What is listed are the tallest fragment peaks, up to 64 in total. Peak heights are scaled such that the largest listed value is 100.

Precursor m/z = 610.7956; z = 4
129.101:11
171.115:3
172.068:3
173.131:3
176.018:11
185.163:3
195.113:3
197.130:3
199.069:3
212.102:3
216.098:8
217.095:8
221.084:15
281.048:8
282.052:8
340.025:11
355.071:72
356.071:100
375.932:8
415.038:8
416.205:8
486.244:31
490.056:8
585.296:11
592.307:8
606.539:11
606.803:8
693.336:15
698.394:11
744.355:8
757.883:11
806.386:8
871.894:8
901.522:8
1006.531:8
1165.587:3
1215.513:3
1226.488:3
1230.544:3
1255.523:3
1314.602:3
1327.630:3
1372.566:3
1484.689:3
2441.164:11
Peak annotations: 486.244 (y4), 698.394 (y6), 592.307 (y11 2+), 757.883 (y14 2+), 1314.602 (b11), 871.894 (b15 2+), 1165.587 (y11-H2O), 606.539 (p-NH3 4+)
Suggested sequence: KEIEEHC[Carbamidomethyl]AM[Oxidation]LGLDAELVSHSR
ID confidence: high, 90%
Lower-ranked matches: nothing close
Modifications: carbamidomethylation on C7 and oxidation on M9 | Chemical formula: C101H166N30O36S2 | Precursor error: +0.4 ppm | Intensity explained: 18% | Backbone bonds with an ion: 5 of 20 | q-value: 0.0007 | Order taken from the database: K1-C7, A8-L10, L12-E15, L16-V17, S18-R21

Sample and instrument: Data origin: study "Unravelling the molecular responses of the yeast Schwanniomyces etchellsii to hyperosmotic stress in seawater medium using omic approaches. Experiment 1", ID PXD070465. Cells lysed, protein cleaned on 1D SDS-PAGE gel, trypsin digestion; nanoLC C18, 45 min gradient, TripleTOF 6600plus in SWATH mode, spectral library from gel slices. Sample conditions: organism: Schwanniomyces etchellsii; strain: CECT 11406; material: yeast cells. Digestion was done with trypsin. The spectra were recorded on TripleTOF 6600+.